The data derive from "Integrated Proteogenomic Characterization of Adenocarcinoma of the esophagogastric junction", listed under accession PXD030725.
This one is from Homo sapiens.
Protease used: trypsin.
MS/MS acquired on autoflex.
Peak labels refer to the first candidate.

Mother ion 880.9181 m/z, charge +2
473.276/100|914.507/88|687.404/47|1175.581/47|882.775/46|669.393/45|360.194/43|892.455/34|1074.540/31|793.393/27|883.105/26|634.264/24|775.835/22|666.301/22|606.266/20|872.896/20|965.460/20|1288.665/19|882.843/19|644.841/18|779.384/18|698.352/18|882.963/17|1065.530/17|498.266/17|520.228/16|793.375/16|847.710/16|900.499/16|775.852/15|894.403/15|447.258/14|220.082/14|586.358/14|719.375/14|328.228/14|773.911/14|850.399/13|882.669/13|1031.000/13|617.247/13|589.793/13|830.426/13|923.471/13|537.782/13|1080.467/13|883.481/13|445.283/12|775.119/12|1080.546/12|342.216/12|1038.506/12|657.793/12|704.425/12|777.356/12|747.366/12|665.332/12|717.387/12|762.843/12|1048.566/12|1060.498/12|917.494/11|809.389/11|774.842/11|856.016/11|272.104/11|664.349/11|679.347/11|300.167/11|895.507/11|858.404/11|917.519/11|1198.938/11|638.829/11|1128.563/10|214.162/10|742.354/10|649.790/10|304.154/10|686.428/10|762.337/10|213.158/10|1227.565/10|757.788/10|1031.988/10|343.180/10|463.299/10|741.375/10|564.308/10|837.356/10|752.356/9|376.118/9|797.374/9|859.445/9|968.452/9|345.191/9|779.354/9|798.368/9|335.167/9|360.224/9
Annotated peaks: 666.301: y5 | 779.384: y6 +I | 894.403: y7 +D | 965.460: y8 +A | 1080.467: y9 +D | 1227.565: y10 +F | 657.793: y11^2+ +S | 774.842: y13^2+ +FS | 213.158: b2 +IV | 360.224: b3 +F | 447.258: b4 +S | 342.216: b3-H2O
Suggested sequence: IVFSSFDADIC(+57.02)TMVR
Match confidence: fairly confident
Not ruled out: none found
Modifications: carbamidomethylation on C11
Precursor mass error: -3.2 ppm
Cleavages seen: 9 of 14
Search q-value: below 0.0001
Measured neutral mass: 1759.822 Da